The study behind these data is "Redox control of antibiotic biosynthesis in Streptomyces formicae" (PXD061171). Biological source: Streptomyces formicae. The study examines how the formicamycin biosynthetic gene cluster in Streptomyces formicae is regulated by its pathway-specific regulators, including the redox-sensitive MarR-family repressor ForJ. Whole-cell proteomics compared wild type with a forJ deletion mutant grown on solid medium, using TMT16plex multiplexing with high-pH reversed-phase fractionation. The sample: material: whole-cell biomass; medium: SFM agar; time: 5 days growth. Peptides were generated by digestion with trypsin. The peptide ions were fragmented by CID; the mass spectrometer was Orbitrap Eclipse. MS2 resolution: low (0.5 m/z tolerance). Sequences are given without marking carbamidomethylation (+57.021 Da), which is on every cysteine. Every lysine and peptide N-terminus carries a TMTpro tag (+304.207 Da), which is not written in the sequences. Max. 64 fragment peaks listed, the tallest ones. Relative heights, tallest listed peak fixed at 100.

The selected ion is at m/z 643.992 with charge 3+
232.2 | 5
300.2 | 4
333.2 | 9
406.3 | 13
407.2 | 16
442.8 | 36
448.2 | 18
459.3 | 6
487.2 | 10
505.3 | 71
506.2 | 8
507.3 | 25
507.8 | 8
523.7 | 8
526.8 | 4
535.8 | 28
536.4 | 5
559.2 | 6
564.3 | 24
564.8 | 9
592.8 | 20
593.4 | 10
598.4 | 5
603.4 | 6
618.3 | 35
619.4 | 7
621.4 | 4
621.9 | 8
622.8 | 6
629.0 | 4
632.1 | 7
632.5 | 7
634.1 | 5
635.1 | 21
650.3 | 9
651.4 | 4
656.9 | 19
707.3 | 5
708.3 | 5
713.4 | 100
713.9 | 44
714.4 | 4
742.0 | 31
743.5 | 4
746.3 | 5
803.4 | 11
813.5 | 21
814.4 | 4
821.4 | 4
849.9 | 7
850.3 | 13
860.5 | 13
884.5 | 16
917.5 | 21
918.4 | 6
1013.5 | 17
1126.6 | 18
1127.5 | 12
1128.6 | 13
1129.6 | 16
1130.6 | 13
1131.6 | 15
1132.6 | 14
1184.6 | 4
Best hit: TPFYAEGGGQIGDTGR (99%)
Modified residues: only the fixed ones
Formula: C78[13C]7H129N21[15N]2O28
Monoisotopic mass: 1928.9553 Da
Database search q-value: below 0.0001
Protein: Alanine--tRNA ligase (alaS, A0A291Q3J4)
Protein's organism: Streptomyces formicae
Observed mass: 1928.954 Da
Order not shown by the fragments: P2-F3, G15-R16
Fragment assignments:
ion	m/z
y2 +GR	232.2
y3 +T	333.2
y4 +D	448.2
y5 +G	505.3
y6 +I	618.3
y7 +Q	746.3
y8 +G	803.4
y9 +G	860.5
y10 +G	917.5
y10++	459.3
y11++ +E	523.7
y12++ +A	559.2
b1 +T	406.3
b3 +PF	650.3
b4 +Y	813.5
b5 +A	884.5
b5++	442.8
b6 +E	1013.5
b6++	507.3
b7++ +G	535.8
b8++ +G	564.3
b9 +G	1184.6
b9++	592.8
b10++ +Q	656.9
b11++ +I	713.4
b12++ +G	742.0
b14++ +DT	850.3
y5-H2O	487.2
y5 M+1	506.2
y6 M+1	619.4
b3 M+1	651.4
b4 M+1	814.4
y10 M+1	918.4